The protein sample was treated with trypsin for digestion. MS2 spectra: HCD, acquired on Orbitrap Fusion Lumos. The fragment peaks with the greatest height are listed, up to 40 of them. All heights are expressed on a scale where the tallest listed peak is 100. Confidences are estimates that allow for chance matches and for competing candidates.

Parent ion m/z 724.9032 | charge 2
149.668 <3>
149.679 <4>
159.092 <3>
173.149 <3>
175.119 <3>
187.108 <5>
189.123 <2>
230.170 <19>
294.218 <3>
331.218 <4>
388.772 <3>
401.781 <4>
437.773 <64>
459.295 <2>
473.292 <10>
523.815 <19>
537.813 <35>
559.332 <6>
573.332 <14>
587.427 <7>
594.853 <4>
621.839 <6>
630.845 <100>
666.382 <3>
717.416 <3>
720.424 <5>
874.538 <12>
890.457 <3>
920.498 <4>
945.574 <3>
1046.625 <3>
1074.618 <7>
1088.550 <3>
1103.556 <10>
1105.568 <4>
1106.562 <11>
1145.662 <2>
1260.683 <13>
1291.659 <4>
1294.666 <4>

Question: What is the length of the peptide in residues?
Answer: A total of 10 residues.

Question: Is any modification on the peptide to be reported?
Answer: Yep: a TMT 6/10/11-plex tag on the N-terminus and a TMT 6/10/11-plex tag on K1.

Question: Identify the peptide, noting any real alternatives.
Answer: (tmt)-K(tmt)ATDAEADVA
Confidence in the match: confident

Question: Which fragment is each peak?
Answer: 189.123 -> y2+; 230.170 -> cleaved tag; 473.292 -> b5++; 537.813 -> b6++; 573.332 -> b7++; 587.427 -> b1+; 621.839 -> b8-H2O++; 630.845 -> b8++; 874.538 -> b4+; 945.574 -> b5+; 1046.625 -> a6+; 1074.618 -> b6+; 1145.662 -> b7+; 1260.683 -> b8+